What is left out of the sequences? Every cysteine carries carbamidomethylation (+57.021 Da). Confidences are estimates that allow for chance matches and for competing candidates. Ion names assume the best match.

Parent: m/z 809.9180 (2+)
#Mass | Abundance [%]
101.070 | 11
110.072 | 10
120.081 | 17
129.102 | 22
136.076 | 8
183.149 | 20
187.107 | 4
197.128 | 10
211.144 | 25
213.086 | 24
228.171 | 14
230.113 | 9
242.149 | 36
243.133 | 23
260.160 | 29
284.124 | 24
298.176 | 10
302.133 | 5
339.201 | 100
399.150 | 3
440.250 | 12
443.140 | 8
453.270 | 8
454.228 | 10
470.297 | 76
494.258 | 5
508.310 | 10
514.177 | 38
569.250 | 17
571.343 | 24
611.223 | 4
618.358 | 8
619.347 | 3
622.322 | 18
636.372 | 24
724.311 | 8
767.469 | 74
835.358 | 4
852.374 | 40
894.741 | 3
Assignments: y2 +QL = 260.160, y4 +PL = 470.297, y5 +T = 571.343, y7 +PV = 767.469, b4 = 443.140, b5 +A = 514.177, b6 +P = 611.223, b7 +L = 724.311, b8 +Q = 852.374, y2-H2O = 242.149, y2-NH3 = 243.133, y4-NH3 = 453.270, internal PL-CO = 183.149, internal PV = 197.128, internal PL = 211.144, internal DP = 213.086, internal PDA = 284.124, internal PVT = 298.176, internal PLQ = 339.201, internal DPDA = 399.150, internal TPLQ = 440.250, internal PDAPL = 494.258, internal PVTPL = 508.310, internal PDAPLQ = 622.322, internal PLQPVT = 636.372, imm Q = 101.070
Proposed peptides:
1. DDPDAPLQPVTPLQL: 0.99
Formula: C72H115N17O25
Theoretical neutral mass: 1617.8250 Da
Precursor error: -2.2 ppm
Precursor neutral mass: 1617.821 Da

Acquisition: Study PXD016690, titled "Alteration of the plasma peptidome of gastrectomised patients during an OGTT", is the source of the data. The sample derives from Homo sapiens. The study asks how gastric surgery changes the plasma gut hormone response to an oral glucose tolerance test. Plasma from gastrectomised and control individuals was profiled by peptidomics to monitor insulin and incretin peptides together. Sample details: material: blood plasma; extract: acetonitrile precipitation and HLB solid-phase extraction (peptides). No protease was used to prepare these peptides. The spectra were recorded on Q Exactive.